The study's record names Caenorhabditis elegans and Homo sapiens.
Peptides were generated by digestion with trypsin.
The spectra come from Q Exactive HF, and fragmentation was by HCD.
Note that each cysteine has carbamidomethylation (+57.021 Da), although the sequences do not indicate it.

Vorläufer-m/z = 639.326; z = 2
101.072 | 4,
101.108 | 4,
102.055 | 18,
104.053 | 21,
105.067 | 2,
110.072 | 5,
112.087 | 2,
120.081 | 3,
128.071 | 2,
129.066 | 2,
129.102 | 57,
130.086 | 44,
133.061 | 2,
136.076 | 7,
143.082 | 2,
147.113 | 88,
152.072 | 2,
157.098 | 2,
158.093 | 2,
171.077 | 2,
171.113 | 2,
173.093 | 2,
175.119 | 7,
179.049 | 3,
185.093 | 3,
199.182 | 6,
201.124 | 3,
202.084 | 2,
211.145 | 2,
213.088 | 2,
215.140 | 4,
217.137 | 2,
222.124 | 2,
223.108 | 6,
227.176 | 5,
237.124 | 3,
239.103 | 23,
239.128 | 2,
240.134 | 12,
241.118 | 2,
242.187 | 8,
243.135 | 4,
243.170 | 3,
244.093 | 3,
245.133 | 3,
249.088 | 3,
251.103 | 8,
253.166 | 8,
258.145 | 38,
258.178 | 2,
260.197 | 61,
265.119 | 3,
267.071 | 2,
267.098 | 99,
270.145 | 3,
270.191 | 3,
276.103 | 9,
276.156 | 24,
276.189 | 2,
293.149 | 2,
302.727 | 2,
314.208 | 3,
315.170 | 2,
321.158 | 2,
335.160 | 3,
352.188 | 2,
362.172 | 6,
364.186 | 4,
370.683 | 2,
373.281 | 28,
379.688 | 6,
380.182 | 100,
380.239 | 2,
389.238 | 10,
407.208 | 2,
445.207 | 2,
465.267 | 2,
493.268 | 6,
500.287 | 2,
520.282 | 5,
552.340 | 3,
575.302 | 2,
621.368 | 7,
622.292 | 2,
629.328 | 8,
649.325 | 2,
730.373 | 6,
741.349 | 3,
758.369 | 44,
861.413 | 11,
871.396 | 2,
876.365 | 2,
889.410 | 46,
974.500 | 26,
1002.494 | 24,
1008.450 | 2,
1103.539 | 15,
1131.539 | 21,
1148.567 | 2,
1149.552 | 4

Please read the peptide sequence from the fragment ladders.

Precursor m/z = 639.326, charge = 2+, neutral mass = 1276.637 Da.

We read the y series from the C-terminus, starting from water plus a proton (19.018):
y1 147.113: +128.095 = K
y2 276.156: +129.043 = E
y3 389.238: +113.082 = L/I
y4 520.282: +131.044 = M
y5 649.325: +129.043 = E
y(n) 1008.450: +359.125 = residues left unassigned
MH+ minus the last y ion: 269.19 = a gap consistent with L/I + R

b series (read from the N-terminus; start 1.007, a proton):
b2 270.191: +269.184 = a gap consistent with L/I + R
b4 500.287: +230.096 = a gap consistent with E + T, or M + V
b5 629.328: +129.041 = E
b6 758.369: +129.041 = E
b7 889.410: +131.041 = M
b8 1002.494: +113.084 = L/I
b9 1131.539: +129.045 = E
Delta mass, final b ion to full peptide (MH+ minus water): 128.10 = K

Putting the steps together: (269.184 Da)(230.096 Da)EEMLEK. This is not a full sequence. Read L as L or I.

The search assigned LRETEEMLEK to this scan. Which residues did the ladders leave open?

269.184 Da is LR, whose residues add up to 269.185.
230.096 Da is ET, whose residues add up to 230.090.
Whole peptide: calculated 1276.633 Da, measured 1276.637.

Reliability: very strong, 99%
Peak identities: y1+ (147.113); y2+ (276.156); y3+ (389.238); y4+ (520.282); y5+ (649.325); y8+ (1008.450); b2+ (270.191); b4+ (500.287); b5+ (629.328); b5++ (315.170); b6+ (758.369); b6++ (379.688); b7+ (889.410); b7++ (445.207); b8+ (1002.494); b9+ (1131.539); y1-H2O+ (129.102); y1-NH3+ (130.086); y2-H2O+ (258.145); y7-H2O+ (861.413); b2-NH3+ (253.166); b6-NH3+ (741.349); b6-H2O++ (370.683); b7-H2O+ (871.396); a6+ (730.373); a8+ (974.500); a9+ (1103.539); immonium K (101.108); immonium E (102.055); immonium M (104.053); immonium R-NH3 (112.087)